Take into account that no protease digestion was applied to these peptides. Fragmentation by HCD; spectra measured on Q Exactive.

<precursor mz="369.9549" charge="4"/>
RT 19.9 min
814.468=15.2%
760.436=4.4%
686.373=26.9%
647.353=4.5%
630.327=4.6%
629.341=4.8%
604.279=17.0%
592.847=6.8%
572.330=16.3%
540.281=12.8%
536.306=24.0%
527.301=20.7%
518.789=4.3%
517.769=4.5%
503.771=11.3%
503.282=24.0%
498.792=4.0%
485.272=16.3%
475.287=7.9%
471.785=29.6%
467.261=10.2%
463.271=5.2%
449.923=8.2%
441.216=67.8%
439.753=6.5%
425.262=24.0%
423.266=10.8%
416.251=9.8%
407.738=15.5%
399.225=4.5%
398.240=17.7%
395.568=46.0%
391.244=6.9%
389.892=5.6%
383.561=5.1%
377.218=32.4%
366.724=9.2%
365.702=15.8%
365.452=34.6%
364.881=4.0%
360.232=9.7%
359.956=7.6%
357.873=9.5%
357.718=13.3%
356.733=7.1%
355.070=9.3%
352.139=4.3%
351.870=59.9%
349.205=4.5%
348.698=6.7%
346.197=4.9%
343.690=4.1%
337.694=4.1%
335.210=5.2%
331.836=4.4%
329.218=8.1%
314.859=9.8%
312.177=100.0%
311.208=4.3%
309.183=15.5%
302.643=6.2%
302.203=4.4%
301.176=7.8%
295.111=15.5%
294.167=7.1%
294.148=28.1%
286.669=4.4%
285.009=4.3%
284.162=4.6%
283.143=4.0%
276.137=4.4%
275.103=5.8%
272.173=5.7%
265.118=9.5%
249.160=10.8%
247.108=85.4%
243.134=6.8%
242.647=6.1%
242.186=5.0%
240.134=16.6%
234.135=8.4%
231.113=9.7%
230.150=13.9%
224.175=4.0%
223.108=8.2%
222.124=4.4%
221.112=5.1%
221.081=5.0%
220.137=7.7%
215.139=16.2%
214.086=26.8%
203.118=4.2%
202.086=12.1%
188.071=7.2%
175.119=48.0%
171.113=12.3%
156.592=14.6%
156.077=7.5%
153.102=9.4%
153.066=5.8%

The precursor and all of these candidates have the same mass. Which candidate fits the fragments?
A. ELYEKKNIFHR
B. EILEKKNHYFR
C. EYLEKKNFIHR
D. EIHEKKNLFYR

Select C (EYLEKKNFIHR).

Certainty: very strong, 99%
Matched peaks: y2+ (312.177), y1+ (175.119), y9+++ (395.568), precursor-H2O++++ (365.452), y7++ (471.785), y5+ (686.373), y3+ (425.262), y8++ (536.306), y8-H2O++ (527.301), y4+ (572.330), precursor-NH3++++ (365.702), y6++ (407.738), y6+ (814.468), y2++ (156.592), y7+++ (314.859), y8+++ (357.873), a2+ (265.118), y10+++ (449.923), y2-H2O+ (294.167), y9++ (592.847), b2-H2O+ (275.103), y7-NH3++ (463.271), y6-NH3++ (399.225), b8-H2O++ (517.769), y4++ (286.669), y5++ (343.690), y10++++ (337.694)